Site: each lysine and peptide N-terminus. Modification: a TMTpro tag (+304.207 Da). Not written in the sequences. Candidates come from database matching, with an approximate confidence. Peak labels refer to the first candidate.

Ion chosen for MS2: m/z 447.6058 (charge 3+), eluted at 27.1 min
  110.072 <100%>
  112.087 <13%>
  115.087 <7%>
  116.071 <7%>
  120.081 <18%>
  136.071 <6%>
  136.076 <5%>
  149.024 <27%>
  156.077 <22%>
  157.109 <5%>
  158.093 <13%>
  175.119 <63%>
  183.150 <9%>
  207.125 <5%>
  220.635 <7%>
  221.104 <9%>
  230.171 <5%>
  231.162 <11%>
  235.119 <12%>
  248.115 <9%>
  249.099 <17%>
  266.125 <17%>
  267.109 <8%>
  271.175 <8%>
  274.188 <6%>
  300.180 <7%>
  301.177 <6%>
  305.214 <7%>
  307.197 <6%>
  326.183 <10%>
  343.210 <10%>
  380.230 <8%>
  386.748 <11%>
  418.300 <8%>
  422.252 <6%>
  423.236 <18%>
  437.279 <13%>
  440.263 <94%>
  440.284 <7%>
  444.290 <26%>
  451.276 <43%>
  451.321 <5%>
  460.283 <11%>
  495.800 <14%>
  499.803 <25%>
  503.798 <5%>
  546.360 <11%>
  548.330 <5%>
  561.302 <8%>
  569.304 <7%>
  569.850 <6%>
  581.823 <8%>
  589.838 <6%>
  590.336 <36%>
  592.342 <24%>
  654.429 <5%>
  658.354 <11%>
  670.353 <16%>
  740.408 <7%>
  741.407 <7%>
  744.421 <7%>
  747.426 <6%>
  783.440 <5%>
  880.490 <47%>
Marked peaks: [(175.12, "y1 +R"), (343.21, "y3 +PA"), (440.26, "y4 +P"), (220.64, "y4 2+"), (569.30, "y5 +E"), (670.35, "y6 +T"), (783.44, "y7 +L"), (880.49, "y8 +P"), (231.16, "b1 2+ +R"), (451.28, "b5 2+"), (499.80, "b6 2+ +P"), (548.33, "b7 2+ +P"), (157.11, "y1-H2O"), (158.09, "y1-NH3"), (326.18, "y3-NH3"), (422.25, "y4-H2O"), (423.24, "y4-NH3"), (271.18, "b2-NH3 2+"), (654.43, "b3-NH3"), (112.09, "immonium R-NH3"), (305.21, "tag ion")]
Match: RPLTEPPAR
Confidence: almost certain, 99%
Calculated mass: 1339.7897 Da | Error: +4.4 ppm | Share of listed intensity explained: 43% | Backbone bonds with an ion: 8 of 8 | Protein match: UBX domain-containing protein 7 (Ubxn7, Q6P5G6) | Protein positions: 342-350 | Measured neutral mass: 1339.796 Da

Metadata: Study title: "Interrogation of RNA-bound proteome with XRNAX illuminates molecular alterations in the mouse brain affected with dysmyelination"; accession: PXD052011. Taxon: Mus musculus. Digest: trypsin. Measured on Q Exactive HF-X (HCD).